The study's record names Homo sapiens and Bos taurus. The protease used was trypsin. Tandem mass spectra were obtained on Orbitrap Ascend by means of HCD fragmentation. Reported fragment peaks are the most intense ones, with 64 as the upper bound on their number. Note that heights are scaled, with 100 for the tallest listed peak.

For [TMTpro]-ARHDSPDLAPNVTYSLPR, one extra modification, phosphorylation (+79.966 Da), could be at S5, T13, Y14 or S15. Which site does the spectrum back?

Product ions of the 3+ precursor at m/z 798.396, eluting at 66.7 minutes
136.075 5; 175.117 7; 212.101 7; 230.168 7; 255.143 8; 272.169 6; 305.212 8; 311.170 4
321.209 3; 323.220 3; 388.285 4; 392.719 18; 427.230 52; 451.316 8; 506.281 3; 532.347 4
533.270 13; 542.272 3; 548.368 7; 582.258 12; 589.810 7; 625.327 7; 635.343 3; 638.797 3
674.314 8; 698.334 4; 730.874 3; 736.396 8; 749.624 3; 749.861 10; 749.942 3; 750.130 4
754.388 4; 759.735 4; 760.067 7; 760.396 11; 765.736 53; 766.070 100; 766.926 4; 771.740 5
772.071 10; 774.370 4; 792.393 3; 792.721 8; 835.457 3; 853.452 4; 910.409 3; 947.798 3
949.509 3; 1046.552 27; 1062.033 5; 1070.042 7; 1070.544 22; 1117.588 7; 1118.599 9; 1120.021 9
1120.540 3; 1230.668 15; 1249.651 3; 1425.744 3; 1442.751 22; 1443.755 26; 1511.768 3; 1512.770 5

Site assignment: S5 ([TMTpro]-ARHDS[Phospho]PDLAPNVTYSLPR). The modification must be on S5, not on T13, to fit y9 at 1046.552, y11 at 1230.668 and y13 at 1442.751. Evidence: y9 at 1046.552, y11 at 1230.668 and y13 at 1442.751. Fits S5. Does not fit Y14. Evidence: y9 at 1046.552, y11 at 1230.668 and y13 at 1442.751. Fits S5. Does not fit S15.

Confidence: 0.99
Peaks accounted for: p-98^3 13C = 766.070, p-98^3 = 765.736, b5-98^2 = 427.230, y9 = 1046.552, y13 13C = 1443.755, y13 = 1442.751, b4^2 = 392.719, y11 = 1230.668, b7-98^2 = 533.270, b7^2 = 582.258, y10 13C = 1118.599, p-17^3 = 792.721, y6 = 736.396, intact tag = 305.212, y2-17 = 255.143, b9^2 = 674.314, b9-98^2 = 625.327, y10 = 1117.588, int. PN = 212.101, y1 = 175.117, b8-98^2 = 589.810, y2 = 272.169, imm Y = 136.075, y14-98 13C = 1512.770, b5-98 = 853.452, b2 = 532.347, int. PNV = 311.170, y5 = 635.343, p-18^3 = 792.393, b8^2 = 638.797, b11-98^2 = 730.874, y14-98 = 1511.768, y8 = 949.509, b9-98 = 1249.651, y7 = 835.457